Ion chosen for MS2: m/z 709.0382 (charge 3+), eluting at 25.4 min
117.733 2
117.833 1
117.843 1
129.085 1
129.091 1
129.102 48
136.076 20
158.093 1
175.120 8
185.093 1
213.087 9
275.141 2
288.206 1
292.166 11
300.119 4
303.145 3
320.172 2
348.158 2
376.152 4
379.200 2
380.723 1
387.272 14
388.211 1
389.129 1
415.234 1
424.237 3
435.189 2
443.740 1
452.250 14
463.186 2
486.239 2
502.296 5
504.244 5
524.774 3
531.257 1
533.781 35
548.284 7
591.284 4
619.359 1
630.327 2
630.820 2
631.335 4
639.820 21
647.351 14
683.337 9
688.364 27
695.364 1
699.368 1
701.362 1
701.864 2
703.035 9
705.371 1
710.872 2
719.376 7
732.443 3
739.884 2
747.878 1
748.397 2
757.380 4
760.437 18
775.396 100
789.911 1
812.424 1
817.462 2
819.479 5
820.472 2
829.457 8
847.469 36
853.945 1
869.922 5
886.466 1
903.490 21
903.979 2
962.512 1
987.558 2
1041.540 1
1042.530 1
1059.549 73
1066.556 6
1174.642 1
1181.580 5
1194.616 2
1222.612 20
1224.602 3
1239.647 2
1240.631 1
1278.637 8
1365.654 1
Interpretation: YRVEVLSPDYKSGEDVLR
Chance of being right: 99%
Formula: C94H149N25O31 | Calculated mass: 2124.0851 Da | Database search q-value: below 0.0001 | Source protein: Translation initiation factor 2 subunit alpha (aIF2 alpha, Q6LWK2) | Order taken from the database: Y1-R2, V3-E4
Explained peaks: 136.076 (imm. Y); 158.093 (y1-NH3+); 175.120 (y1+); 185.093 (int(SP)); 213.087 (int(PD)); 288.206 (y2+); 292.166 (int(YK)); 300.119 (int(SPD)); 303.145 (b2-NH3+); 320.172 (b2+); 376.152 (int(PDY)); 379.200 (y7-H2O++); 380.723 (b6++); 387.272 (y3+); 389.129 (int(SGED)); 415.234 (b7-H2O++); 424.237 (b7++); 443.740 (y8-NH3++); 452.250 (y8++); 463.186 (int(SPDY)); 502.296 (y4+); 504.244 (int(PDYK)); 524.774 (y9-H2O++); 531.257 (b4-NH3+); 533.781 (y9++); 548.284 (b4+); 619.359 (a5+); 630.327 (b5-NH3+); 630.820 (y11-H2O++); 631.335 (y5+); 639.820 (y11++); 647.351 (b5+); 683.337 (y12++); 688.364 (y6+); 703.035 (prec-H2O+++); 719.376 (b12++); 732.443 (a6+); 739.884 (y13++); 747.878 (b13++); 757.380 (y7-H2O+); 760.437 (b6+); 775.396 (y7+); 819.479 (a7+); 829.457 (b7-H2O+); 847.469 (b7+); 869.922 (b15++); 886.466 (y8-NH3+); 903.490 (y8+); 1041.540 (b9-H2O+); 1042.530 (b9-NH3+); 1059.549 (b9+); 1066.556 (y9+); 1181.580 (y10+); 1194.616 (a10+); 1222.612 (b10+); 1278.637 (y11+); 1365.654 (y12+)

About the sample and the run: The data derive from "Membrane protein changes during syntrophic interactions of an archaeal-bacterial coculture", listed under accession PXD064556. The study's record names Nitratidesulfovibrio vulgaris str. Hildenborough and Methanococcus maripaludis S2. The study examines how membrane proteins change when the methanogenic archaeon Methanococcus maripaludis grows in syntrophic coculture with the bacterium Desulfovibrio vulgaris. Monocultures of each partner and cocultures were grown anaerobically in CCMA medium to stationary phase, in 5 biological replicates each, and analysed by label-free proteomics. Proteins were subjected to digestion with trypsin. The mass spectrometer used was Orbitrap Exploris 480, with HCD as the fragmentation method.